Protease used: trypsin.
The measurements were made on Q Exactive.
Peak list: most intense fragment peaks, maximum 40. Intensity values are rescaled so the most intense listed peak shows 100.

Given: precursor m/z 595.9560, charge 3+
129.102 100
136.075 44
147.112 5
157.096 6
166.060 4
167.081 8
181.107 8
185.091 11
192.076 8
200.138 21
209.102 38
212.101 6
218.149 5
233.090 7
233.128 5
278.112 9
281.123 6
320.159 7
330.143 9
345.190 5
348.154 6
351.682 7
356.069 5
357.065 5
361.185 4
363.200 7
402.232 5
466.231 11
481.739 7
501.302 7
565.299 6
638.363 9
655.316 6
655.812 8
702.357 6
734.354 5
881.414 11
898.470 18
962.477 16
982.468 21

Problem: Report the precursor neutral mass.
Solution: (m/z − 1.00728) × 3 = 1784.846 Da.

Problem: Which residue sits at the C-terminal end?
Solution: That is lysine (K).

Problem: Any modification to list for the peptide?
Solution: Yes. Modification entry: oxidation on M13.

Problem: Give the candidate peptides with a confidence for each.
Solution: AKYNPSYPYHVTM[Oxidation]AK (confidence 99%)

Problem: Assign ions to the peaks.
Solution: 147.112 (y1+), 218.149 (y2+), 466.231 (y4+), 565.299 (y5+), 702.357 (y6+), 351.682 (y6++), 962.477 (y8+), 481.739 (y8++), 655.316 (y11++), 200.138 (b2+), 363.200 (b3+), 129.102 (y1-H2O+), 348.154 (y3-NH3+), 402.232 (y4-CH4SO+), 501.302 (y5-CH4SO+), 638.363 (y6-CH4SO+), 898.470 (y8-CH4SO+), 345.190 (b3-H2O+), 136.075 (immonium Y), 655.812 (y11++ iso1)

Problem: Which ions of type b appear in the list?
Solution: b2 and b3.

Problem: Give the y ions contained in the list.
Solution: y1, y2, y4, y5, y6, y8 and y11.

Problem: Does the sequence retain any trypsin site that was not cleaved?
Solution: Count: 1. Location: after K2.